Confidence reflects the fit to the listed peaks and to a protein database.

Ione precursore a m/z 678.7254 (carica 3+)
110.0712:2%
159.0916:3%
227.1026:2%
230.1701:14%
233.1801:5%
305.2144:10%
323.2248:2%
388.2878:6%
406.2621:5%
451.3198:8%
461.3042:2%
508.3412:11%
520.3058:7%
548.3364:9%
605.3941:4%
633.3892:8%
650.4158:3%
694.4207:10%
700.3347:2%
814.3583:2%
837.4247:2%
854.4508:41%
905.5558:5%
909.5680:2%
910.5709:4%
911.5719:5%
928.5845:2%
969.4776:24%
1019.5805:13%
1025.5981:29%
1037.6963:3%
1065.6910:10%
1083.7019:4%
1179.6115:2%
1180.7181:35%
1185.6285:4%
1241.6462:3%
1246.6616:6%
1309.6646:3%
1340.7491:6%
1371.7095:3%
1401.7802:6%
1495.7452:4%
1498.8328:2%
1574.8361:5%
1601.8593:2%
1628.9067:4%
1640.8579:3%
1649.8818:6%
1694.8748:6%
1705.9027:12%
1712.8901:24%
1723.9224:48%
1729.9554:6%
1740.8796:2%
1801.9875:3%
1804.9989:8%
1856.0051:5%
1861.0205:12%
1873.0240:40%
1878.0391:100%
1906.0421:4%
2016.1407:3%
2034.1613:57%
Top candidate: (tmtpro)-TNIK(tmtpro)N(deam)C(cam)WGK(tmtpro)
Conf.: 0.99
Modifications: a TMTpro tag on the N-terminus, a TMTpro tag on K4, deamidation on N5, carbamidomethylation on C6 and a TMTpro tag on K9 | Calculated monoisotopic mass: 2033.1550 Da | Mass error: -0.3 ppm | Intensity explained: 37% | Measured neutral mass: 2033.154 Da | Residues whose order the peaks leave open: none
Fragment ions:
| m/z | ion |
|---|---|
| 159.0916 | W immonium |
| 305.2144 | cleaved tag |
| 406.2621 | b1 |
| 451.3198 | y1 |
| 508.3412 | y2 |
| 520.3058 | b2 |
| 605.3941 | a3 |
| 633.3892 | b3 |
| 694.4207 | y3 |
| 837.4247 | y4-NH3 |
| 854.4508 | y4 |
| 969.4776 | y5 |
| 1037.6963 | a4 |
| 1065.6910 | b4 |
| 1180.7181 | b5 |
| 1340.7491 | b6 |
| 1401.7802 | y6 |
| 1628.9067 | y8 |
| 2034.1613 | p |

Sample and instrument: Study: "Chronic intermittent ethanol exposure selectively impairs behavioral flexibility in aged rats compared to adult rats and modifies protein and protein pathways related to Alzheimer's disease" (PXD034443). Material from Rattus norvegicus was analysed. The proteins underwent trypsin digestion. Instrument used: Q Exactive HF.